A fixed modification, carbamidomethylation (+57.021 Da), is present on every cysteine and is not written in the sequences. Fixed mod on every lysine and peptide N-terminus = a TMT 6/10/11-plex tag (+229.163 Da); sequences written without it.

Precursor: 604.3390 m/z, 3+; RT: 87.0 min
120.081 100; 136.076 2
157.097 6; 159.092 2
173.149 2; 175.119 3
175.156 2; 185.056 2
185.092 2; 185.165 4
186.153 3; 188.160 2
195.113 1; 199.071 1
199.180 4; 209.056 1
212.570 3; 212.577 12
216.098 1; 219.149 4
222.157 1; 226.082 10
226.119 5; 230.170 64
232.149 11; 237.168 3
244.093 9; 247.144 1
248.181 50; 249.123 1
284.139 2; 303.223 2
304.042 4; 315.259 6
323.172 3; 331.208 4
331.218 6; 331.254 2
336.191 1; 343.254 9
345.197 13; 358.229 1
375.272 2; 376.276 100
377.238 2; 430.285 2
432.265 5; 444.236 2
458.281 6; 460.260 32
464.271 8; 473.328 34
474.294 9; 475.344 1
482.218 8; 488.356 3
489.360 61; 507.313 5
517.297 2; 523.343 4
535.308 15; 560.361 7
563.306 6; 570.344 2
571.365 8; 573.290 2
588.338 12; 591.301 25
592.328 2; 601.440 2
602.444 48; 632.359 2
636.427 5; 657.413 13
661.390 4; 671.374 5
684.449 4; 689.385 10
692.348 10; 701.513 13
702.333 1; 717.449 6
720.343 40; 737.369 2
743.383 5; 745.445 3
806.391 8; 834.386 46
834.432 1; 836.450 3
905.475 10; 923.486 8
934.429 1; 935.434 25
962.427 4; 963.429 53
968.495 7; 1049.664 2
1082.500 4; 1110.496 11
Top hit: TEMENEFVLIK
Assignment confidence: near certain
PTMs: only the fixed ones; Formula: C76[13C]8H137N15[15N]2O24S; Theoretical neutral mass: 1809.9952 Da; Precursor mass error: -0.0 ppm; Matched intensity: 63%; Source protein: Keratin, type II cytoskeletal 8 (Krt8, P11679); Measured neutral mass: 1809.995 Da; Order taken from the database: none
Annotation: immonium F 120.081, internal EN-CO 216.098, internal FV-CO 219.149, internal EN-H2O 226.082, cleaved tag 230.170, internal EN 244.093, internal FV 247.144, a1 303.223, b1 331.218, y1 376.276, a2 432.265, b2 460.260, y2 489.360, a3 563.306, b3-H2O 573.290, b3 591.301, y3 602.444, a4 692.348, y4 701.513, b4-H2O 702.333, b4 720.343, a5 806.391, b5 834.386, a6 935.434, b6 963.429, a7 1082.500, b7 1110.496
Probable co-eluting peptide: FSAPLPPQPWEGVR [z=3] - y1 175.119, y3 331.208, b2 464.271, b3 535.308, b4 632.359, y6 743.383, b5 745.445, y8 968.495

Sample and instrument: organism=Mus musculus. Recorded for this sample: material: liver. Digest: trypsin. For these measurements the instrument was Q Exactive HF.